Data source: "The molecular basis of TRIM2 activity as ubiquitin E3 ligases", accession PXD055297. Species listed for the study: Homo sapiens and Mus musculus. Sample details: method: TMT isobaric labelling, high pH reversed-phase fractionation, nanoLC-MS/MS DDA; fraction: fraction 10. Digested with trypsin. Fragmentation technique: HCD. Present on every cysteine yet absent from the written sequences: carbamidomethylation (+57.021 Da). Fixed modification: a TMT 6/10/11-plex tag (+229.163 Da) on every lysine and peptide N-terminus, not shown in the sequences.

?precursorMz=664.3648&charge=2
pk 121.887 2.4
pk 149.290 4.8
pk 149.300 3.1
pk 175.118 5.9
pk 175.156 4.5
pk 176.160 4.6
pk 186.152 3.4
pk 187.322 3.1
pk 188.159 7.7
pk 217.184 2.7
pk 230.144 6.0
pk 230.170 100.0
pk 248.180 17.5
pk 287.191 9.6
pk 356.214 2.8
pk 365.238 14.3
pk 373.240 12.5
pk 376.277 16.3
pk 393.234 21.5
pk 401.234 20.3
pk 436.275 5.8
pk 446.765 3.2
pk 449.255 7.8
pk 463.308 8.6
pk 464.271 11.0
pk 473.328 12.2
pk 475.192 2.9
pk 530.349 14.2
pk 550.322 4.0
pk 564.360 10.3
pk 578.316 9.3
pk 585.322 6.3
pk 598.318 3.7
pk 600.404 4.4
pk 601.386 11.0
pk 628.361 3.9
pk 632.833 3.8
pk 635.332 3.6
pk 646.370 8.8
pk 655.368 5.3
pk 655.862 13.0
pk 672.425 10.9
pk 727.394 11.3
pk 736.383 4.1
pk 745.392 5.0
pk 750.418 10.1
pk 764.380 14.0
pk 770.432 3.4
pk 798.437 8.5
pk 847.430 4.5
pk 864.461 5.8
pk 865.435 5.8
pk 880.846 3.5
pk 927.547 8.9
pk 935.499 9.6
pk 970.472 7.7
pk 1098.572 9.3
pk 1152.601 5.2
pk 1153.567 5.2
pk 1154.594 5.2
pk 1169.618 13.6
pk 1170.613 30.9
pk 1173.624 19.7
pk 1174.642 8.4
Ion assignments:
376.277	y(1)
463.308	y(2)
564.360	y(3)
750.418	y(5)
864.461	y(6)
935.499	y(7)
393.234	b(1)
464.271	b(2)
578.316	b(3)
635.332	b(4)
764.380	b(5)
865.435	b(6)
365.238	a(1)
436.275	a(2)
550.322	a(3)
736.383	a(5)
655.368	p-H2O^2+
655.862	p-NH3^2+
230.170	whole tag
Proposed peptide: YANGETSK
ID confidence: secure, 99%
Next best: nothing close
Molecular formula: C52[13C]8H96N12[15N]2O19
Share of listed intensity explained: 43%
Backbone bonds with an ion: 7 of 7
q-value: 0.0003